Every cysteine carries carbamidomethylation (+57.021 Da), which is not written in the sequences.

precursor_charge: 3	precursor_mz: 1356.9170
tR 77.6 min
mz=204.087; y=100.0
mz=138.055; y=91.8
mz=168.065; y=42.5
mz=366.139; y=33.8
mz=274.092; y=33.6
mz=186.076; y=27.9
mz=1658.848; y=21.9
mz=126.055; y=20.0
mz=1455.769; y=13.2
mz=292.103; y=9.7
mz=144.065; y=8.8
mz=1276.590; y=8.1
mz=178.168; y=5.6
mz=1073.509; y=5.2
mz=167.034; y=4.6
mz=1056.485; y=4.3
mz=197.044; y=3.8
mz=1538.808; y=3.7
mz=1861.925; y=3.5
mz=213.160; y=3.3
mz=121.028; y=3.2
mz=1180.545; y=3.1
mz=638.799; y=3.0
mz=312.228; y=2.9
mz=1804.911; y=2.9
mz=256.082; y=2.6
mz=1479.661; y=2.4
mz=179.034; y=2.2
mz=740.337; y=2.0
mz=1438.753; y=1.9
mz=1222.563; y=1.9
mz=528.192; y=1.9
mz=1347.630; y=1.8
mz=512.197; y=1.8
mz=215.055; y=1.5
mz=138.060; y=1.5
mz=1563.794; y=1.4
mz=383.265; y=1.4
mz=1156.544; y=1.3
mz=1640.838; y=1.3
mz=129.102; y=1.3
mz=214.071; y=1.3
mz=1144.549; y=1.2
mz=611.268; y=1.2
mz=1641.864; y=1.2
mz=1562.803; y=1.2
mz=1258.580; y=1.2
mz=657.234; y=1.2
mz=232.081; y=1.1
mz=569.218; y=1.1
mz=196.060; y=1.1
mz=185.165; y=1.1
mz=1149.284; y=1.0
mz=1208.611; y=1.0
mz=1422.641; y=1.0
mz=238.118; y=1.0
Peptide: VLVAPPSEEANTTK carrying about 2612 Da of N-glycan of unsettled composition, taking the precursor as the M+1 isotope peak, probability 90%
Annotated peaks:
mz,ion
1073.509,y10
1144.549,y11
213.160,b2
312.228,b3
383.265,b4
1208.611,b12
129.102,y1-18
1056.485,y10-17
185.165,a2
138.055,ox HexNAc fragment
144.065,ox HexNAc fragment
168.065,ox HexNAc-2H2O
186.076,ox HexNAc-H2O
204.087,ox HexNAc
274.092,ox NeuAc-H2O
292.103,ox NeuAc
366.139,ox HexHexNAc
512.197,ox HexHexNAcFuc
528.192,ox Hex2HexNAc
657.234,ox HexHexNAcNeuAc
1455.769,Y0
1658.848,Y1
1804.911,Y1+Fuc
1861.925,Y2
611.268,PPSEEA internal

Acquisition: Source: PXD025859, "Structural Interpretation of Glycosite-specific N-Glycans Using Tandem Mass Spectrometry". The study develops StrucGP, an algorithm for interpreting site-specific N-glycan structures on intact glycopeptides from tandem mass spectra. Intact glycopeptides from mouse brain, Drosophila cells and a mixture of four standard glycoproteins were analysed, using different combinations of desalting and enrichment columns and exoglycosidase digestions (sialidase, fucosidase, hexosaminidase, galactosidase) to validate the structure assignments. The sample: organism: Mus musculus; material: brain; treatment: untreated; extract: C18 desalting, MAX then HILIC glycopeptide enrichment. Proteins were subjected to digestion with trypsin. Run on Orbitrap Fusion Lumos, fragmented with HCD.